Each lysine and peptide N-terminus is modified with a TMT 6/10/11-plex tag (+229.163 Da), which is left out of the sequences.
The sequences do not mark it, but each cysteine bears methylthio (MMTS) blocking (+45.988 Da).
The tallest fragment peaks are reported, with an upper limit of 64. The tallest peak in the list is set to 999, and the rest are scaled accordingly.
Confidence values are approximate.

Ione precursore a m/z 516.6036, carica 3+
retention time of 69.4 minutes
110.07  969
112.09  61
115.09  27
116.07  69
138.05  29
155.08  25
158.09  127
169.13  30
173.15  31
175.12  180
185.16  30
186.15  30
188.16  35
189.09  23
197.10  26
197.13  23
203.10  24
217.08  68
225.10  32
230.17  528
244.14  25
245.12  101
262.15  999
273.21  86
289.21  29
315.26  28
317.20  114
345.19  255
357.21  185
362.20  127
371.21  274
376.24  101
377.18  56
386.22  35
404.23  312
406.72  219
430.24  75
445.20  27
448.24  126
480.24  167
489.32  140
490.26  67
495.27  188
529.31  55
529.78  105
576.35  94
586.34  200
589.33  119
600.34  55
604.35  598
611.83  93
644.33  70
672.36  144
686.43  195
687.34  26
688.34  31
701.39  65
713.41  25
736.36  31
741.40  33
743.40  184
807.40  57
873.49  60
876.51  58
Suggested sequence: SSLSHAM(+15.99)VIDSR (99%)
Error: -5.6 ppm; Backbone bonds with an ion: 10 of 11; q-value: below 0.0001; Order taken from the database: L3-S4
Assigned peaks: 262.15 = y2+; 110.07 = imm(H); 604.35 = b4+; 230.17 = cleaved tag; 404.23 = b2+; 371.21 = b5++; 406.72 = b6++; 586.34 = b4-H2O+; 495.27 = p-CH4SO+++; 743.40 = y7-CH4SO+; 175.12 = y1+; 480.24 = b7++; 672.36 = y6-CH4SO+; 489.32 = a3+; 362.20 = b5-H2O++; 158.09 = y1-NH3+; 589.33 = y5+; 317.20 = b1+; 529.78 = b8++; 245.12 = y2-NH3+; 376.24 = a2+; 576.35 = a4+; 490.26 = y4+; 112.09 = imm(R-NH3); 807.40 = y7+; 377.18 = y3+; 386.22 = b2-H2O+; 741.40 = b5+; 225.10 = internal SH; 736.36 = y6+; 289.21 = a1+; 687.34 = b11++; 197.10 = internal SH-CO; 244.14 = y2-H2O+; 713.41 = a5+

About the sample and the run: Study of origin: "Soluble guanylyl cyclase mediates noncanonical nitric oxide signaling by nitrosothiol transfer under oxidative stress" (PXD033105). Species listed for the study: Mus musculus and Rattus norvegicus. The study asks how soluble guanylyl cyclase (GC1) alpha subunit transfers nitrosothiols to other proteins (transnitrosation) under oxidative stress, including to oxidized thioredoxin 1 and RhoA. Cysteine S-nitrosation targets were identified by TMT-labelled quantitative proteomics with biotin-switch enrichment of modified peptides. Peptides were produced with trypsin as the protease. The mass spectrometer used for acquisition was Q Exactive HF.